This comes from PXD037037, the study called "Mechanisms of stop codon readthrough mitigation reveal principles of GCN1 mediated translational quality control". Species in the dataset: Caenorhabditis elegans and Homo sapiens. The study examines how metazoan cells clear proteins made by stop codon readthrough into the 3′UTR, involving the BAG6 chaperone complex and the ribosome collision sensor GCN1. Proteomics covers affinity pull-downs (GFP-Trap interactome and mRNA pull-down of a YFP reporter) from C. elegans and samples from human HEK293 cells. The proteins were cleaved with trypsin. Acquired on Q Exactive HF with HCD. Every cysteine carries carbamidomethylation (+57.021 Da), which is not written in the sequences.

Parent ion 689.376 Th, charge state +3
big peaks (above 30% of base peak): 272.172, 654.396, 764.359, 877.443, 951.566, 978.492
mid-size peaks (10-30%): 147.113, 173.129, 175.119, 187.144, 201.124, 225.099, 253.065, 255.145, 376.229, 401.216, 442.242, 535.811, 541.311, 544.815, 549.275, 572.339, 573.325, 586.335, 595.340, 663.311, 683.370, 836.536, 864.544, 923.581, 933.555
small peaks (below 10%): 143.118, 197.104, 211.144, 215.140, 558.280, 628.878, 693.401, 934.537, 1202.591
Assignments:
- y1 +R, 175.119
- y2 +P, 272.172
- y3 +E, 401.216
- y5 +FD, 663.311
- y6 +T, 764.359
- y7 +I, 877.443
- y8 +T, 978.492
- y9++ +H, 558.280
- y10 +S, 1202.591
- b4, 442.242
- b5 +V, 541.311
- b6 +L, 654.396
- b7++ +P, 376.229
- b9 +LS, 951.566
- b10++ +H, 544.815
- b11++ +T, 595.340
- y2-NH3, 255.145
- y9-H2O++, 549.275
- b9-H2O, 933.555
- b9-NH3, 934.537
- b10-H2O++, 535.811
- b11-H2O++, 586.335
- b13-H2O++, 693.401
- parent-H2O+++, 683.370
- int(LS-CO), 173.129
- int(TI-CO), 187.144
- int(SH-CO), 197.104
- int(LS), 201.124
- int(LP), 211.144
- int(TI), 215.140
- int(SH), 225.099
Top hit: LRGDVLPLSHTITFDEPR, probability 99%
Intensity explained: 86% | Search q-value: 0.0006 | Taxon: Caenorhabditis elegans | Specificity: one end was not made by the enzyme | Order not fixed by the main ion series: L1-D4, F14-D15